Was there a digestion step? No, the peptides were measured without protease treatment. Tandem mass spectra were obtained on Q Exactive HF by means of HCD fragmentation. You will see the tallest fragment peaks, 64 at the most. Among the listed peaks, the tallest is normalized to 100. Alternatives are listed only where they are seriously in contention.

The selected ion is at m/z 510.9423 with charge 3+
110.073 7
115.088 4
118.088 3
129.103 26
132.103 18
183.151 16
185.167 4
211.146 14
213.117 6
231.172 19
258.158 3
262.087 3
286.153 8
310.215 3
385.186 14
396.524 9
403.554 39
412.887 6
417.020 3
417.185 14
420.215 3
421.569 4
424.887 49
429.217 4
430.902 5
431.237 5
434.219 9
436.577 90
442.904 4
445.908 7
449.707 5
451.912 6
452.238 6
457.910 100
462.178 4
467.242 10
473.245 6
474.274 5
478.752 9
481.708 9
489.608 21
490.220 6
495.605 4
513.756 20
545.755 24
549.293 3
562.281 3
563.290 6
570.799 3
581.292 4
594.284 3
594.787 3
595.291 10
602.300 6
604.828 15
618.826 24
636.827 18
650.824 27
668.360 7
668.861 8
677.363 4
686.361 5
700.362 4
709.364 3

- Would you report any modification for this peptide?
  Modified: yes (oxidation on M3).

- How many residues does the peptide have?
  Length: 12 residues.

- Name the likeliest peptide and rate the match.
  REM[Oxidation]REDEKPLVL [99%]

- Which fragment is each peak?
  132.103 -> y1; 231.172 -> y2; 286.153 -> b2; 417.185 -> b6++; 481.708 -> b7++; 545.755 -> b8++; 594.284 -> b9++; 650.824 -> b10++; 700.362 -> b11++; 258.158 -> a2; 489.608 -> precursor-CH4SO+++; 594.787 -> b9++ isotope